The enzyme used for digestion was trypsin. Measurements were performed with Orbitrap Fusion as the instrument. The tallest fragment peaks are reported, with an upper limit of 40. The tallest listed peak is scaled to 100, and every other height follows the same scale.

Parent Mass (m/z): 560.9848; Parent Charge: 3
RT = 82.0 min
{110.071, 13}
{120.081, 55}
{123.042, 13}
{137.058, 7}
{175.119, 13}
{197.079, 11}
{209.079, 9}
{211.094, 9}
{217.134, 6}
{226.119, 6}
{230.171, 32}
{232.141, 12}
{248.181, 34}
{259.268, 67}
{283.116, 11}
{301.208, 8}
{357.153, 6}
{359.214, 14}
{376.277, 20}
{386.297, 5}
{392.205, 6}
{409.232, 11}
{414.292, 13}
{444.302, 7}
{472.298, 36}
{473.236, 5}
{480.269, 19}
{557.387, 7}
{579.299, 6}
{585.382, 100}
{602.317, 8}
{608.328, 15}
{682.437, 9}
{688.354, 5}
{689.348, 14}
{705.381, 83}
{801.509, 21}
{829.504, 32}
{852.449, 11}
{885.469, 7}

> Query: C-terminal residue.
Arginine (R)

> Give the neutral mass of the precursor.
The neutral mass is 1679.933 Da, from (m/z − 1.00728) × 3.

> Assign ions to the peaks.
y1 +R: 175.119
y3 +PH: 409.232
y4 +A: 480.269
y5 +Q: 608.328
y6 +P: 705.381
y7 +F: 852.449
b1 +[+229.1629]-E: 359.214
b2 +L: 472.298
b3 +L: 585.382
b4 +P: 682.437
b5 +F: 829.504
y3-NH3: 392.205
y6-NH3: 688.354
a2: 444.302
a3: 557.387
a5: 801.509
internal PQ: 226.119
imm H: 110.071
imm F: 120.081
cleaved tag: 230.171

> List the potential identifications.
[+229.1629]-ELLPFFPQAPHR
Match confidence: 0.99
Alternatives: -

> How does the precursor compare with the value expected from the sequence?
The m/z should be 560.9856 in theory, so the error is -1.5 ppm.